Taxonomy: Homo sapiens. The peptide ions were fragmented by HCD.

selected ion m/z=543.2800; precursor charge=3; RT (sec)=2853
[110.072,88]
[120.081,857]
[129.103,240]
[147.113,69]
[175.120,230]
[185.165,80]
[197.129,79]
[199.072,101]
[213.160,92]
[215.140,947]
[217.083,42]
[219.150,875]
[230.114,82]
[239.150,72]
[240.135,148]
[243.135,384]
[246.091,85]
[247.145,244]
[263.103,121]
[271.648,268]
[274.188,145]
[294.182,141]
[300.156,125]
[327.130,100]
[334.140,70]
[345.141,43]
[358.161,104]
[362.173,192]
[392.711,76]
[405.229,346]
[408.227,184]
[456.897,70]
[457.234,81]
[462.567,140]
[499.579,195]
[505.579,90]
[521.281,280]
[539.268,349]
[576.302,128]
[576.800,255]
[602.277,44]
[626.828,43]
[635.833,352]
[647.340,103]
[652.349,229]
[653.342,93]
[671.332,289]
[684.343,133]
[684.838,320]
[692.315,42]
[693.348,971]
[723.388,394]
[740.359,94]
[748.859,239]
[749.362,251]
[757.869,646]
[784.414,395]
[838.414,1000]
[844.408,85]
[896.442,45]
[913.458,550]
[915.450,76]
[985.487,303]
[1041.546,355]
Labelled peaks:
| m/z | ion |
|---|---|
| 110.072 | immonium H |
| 175.120 | y1 |
| 199.072 | internal DT-H2O |
| 215.140 | a2 |
| 217.083 | internal DT |
| 230.114 | internal TQ |
| 243.135 | b2 |
| 271.648 | y4²⁺ |
| 274.188 | y2 |
| 327.130 | internal DTQ-H2O |
| 345.141 | internal DTQ |
| 358.161 | b3 |
| 392.711 | y6²⁺ |
| 405.229 | y3 |
| 457.234 | y7²⁺ |
| 462.567 | y11³⁺ |
| 505.579 | y12³⁺ |
| 521.281 | y8²⁺ |
| 576.302 | y9-H2O²⁺ |
| 576.800 | y9-NH3²⁺ |
| 626.828 | y10-H2O²⁺ |
| 635.833 | y10²⁺ |
| 671.332 | y5 |
| 684.343 | y11-H2O²⁺ |
| 684.838 | y11-NH3²⁺ |
| 693.348 | y11²⁺ |
| 748.859 | y12-H2O²⁺ |
| 749.362 | y12-NH3²⁺ |
| 757.869 | y12²⁺ |
| 784.414 | y6 |
| 844.408 | b7 |
| 913.458 | y7 |
| 1041.546 | y8 |
Match: LEDTQKELEHMVR
Conf.: 90%
Other possibilities: none found
Explained intensity: 56%; Protein: D-aminoacyl-tRNA deacylase 1 (DTD1, Q8TEA8); Protein's organism: Homo sapiens; Neutral mass: 1626.818 Da; Residues the ladder does not order: T4-Q5